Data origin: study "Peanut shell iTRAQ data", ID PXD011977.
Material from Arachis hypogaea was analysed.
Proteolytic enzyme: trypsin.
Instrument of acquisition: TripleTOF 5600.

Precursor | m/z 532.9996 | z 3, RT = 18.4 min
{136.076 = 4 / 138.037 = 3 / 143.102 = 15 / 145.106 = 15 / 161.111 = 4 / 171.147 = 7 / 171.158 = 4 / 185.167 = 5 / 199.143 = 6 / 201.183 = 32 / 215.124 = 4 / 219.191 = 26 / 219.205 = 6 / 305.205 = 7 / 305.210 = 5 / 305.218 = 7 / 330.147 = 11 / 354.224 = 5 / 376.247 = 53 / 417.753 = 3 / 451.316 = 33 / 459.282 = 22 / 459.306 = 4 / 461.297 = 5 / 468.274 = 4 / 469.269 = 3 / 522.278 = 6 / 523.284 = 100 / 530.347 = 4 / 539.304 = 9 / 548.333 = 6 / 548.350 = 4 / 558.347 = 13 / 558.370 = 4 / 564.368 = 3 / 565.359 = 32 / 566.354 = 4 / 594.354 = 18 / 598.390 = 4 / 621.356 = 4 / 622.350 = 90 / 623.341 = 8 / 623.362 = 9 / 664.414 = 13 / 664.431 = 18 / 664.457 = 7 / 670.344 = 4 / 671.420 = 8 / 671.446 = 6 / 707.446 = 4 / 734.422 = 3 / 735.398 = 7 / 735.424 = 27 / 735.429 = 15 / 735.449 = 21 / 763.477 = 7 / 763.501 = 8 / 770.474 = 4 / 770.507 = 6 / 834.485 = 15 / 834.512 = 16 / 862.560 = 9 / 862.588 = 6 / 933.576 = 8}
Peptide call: (+304.21)-AM(+15.99)VIVVVNK(+304.21), probability 0.99
Modified residues: an iTRAQ 8-plex tag on the N-terminus, oxidation on M2 and an iTRAQ 8-plex tag on K9; Chemical formula: C58[13C]14H129N17[15N]2O18S; Calculated mass: 1595.9894 Da; Precursor mass error: -7.8 ppm; Matched intensity: 55%; Bonds covered: 8 of 8; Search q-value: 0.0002; Neutral mass: 1595.977 Da
Marked peaks: 451.316 -> y1, 565.359 -> y2, 664.431 -> y3, 763.501 -> y4, 862.560 -> y5, 376.247 -> b1, 523.284 -> b2, 622.350 -> b3, 735.429 -> b4, 834.512 -> b5, 933.576 -> b6, 548.333 -> y2-NH3, 459.282 -> b2-CH4SO, 770.507 -> b5-CH4SO, 594.354 -> a3, 171.147 -> internal-VV-CO, 199.143 -> internal-VV, 305.210 -> whole tag